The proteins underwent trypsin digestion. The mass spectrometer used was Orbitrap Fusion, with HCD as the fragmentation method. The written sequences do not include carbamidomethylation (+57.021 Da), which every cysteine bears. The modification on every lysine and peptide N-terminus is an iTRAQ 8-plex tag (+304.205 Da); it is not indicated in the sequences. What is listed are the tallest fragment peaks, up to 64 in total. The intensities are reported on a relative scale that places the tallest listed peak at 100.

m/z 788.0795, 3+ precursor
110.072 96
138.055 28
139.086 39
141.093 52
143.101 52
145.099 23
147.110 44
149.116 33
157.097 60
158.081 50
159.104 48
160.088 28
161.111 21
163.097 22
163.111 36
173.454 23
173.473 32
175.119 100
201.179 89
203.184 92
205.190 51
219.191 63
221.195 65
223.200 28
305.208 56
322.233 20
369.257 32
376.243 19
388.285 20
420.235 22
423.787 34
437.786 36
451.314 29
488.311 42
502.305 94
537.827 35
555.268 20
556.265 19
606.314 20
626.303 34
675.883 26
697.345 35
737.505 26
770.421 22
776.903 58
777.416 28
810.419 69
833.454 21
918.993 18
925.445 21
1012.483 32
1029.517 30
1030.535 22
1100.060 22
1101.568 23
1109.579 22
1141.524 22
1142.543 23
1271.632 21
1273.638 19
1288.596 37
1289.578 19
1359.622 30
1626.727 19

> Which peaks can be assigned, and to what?
y1 175.119 | y4 555.268 | y5 626.303 | y6 697.345 | y7 810.419 | y8 925.445 | y9 1012.483 | y10 1141.524 | y11 1288.596 | y12 1359.622 | b1 737.505 | b1++ 369.257 | b2++ 437.786 | b3++ 502.305 | b4++ 537.827 | b6++ 675.883 | b8++ 776.903 | b9++ 833.454 | imm. H 110.072

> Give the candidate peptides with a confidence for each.
* KHEAFESDLAAHQDR (prob. 99%)

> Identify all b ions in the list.
b1, b2, b3, b4, b6, b8 and b9.

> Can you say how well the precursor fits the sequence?
By calculation the m/z is 788.0835, which means an error of -5.1 ppm.

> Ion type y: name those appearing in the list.
y1, y4, y5, y6, y7, y8, y9, y10, y11 and y12.